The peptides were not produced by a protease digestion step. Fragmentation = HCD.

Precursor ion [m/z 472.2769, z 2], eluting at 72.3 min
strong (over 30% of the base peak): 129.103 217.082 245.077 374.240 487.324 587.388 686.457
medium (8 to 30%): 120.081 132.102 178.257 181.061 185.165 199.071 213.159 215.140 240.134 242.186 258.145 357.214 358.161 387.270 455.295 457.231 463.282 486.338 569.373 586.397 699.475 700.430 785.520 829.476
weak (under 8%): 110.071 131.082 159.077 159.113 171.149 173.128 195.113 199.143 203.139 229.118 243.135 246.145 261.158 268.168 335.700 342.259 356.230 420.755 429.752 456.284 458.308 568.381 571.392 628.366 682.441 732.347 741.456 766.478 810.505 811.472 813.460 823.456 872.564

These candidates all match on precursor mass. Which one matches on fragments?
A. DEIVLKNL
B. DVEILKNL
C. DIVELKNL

DEIVLKNL, labeled A. Counting the matched b and y ions gives 9 for A, 5 for B and 6 for C.

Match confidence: 99%
Peak annotations: y1 = 132.102, a2 = 217.082, y2-17 = 229.118, b2 = 245.077, y2 = 246.145, y3-18 = 356.230, y3-17 = 357.214, b3 = 358.161, y3 = 374.240, int VLKN = 455.295, b4 = 457.231, y4 = 487.324, y5 = 586.397, y6 = 699.475, y7-18 = 810.505